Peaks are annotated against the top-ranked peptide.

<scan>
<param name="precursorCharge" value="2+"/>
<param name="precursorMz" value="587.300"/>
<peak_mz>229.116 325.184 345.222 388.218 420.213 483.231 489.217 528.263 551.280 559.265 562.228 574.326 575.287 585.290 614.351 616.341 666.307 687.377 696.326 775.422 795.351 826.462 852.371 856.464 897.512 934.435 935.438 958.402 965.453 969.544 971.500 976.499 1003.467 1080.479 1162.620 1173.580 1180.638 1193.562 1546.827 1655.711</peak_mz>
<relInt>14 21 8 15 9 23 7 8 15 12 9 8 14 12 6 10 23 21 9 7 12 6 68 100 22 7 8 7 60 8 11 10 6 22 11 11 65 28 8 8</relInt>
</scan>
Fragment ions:
- y3+, 345.222
- y6+, 616.341
- y7+, 687.377
- y9+, 897.512
Assignment: M(+15.99)EPLASSPLGR
Conf.: fairly high, 90%
Lower-ranked matches: none close
Modifications: oxidation on M1
Formula: C49H84N14O17S
Monoisotopic mass: 1172.5860 Da
Cleavages seen: 4 of 10
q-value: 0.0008
From protein: Nuclear receptor coactivator 3 (Ncoa3, O09000)
Location: 919-929
Species: Mus musculus
Observed mass: 1172.585 Da
Residues the ladder does not order: M1-E2, P3-L4, S6-P8, L9-R11

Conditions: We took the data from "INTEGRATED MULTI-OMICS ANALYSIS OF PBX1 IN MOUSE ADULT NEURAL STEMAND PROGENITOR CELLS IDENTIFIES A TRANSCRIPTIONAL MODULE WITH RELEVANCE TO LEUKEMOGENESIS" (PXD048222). The biological material was derived from Mus musculus. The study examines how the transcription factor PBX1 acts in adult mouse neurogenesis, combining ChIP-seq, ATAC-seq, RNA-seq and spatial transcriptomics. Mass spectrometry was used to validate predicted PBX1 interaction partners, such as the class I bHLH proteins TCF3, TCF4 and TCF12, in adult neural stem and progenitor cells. Digestion enzyme: trypsin. Instrument used: timsTOF Pro 2. Multiply charged fragments may be listed at their singly charged m/z, since the data were charge-deconvoluted.